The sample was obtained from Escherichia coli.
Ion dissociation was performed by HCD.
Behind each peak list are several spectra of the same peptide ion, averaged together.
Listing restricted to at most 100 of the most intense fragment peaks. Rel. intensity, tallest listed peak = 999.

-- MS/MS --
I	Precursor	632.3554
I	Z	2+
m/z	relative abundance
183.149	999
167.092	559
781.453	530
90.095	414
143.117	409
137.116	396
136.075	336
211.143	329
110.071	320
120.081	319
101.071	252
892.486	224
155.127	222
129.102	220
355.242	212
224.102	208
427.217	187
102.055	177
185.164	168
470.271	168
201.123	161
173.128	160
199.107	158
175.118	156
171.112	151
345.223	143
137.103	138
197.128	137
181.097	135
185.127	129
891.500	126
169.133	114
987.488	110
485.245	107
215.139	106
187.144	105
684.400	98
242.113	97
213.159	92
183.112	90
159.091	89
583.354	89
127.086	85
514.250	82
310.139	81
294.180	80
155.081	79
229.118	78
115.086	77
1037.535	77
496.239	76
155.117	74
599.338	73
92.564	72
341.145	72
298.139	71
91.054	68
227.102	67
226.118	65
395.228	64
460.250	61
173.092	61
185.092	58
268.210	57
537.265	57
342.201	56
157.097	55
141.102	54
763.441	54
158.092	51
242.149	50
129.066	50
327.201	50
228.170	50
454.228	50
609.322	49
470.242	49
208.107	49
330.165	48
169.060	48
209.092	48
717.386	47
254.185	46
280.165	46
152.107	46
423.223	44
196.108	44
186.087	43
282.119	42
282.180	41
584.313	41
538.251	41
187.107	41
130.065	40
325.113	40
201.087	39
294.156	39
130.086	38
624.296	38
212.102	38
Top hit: GSPIQPTLDSLK[Label:13C(6)15N(2)]
Estimated confidence: 99%
Mods: a heavy SILAC label on K12
Formula: C49[13C]6H94N12[15N]2O19
Protein: Lysine/arginine/ornithine-binding periplasmic protein (argT, P09551)
Position in protein: 121-132
Organism: Escherichia coli
Peaks accounted for: imm. Q = 101.071, y1-H2O = 137.116, y1 = 155.127, b3-H2O = 224.102, b3 = 242.113, y2 = 268.210, y3 = 355.242, y4 = 470.271, y5 = 583.354, y6 = 684.400, y7-H2O = 763.441, y7 = 781.453, y8-H2O = 891.500, y8-NH3 = 892.486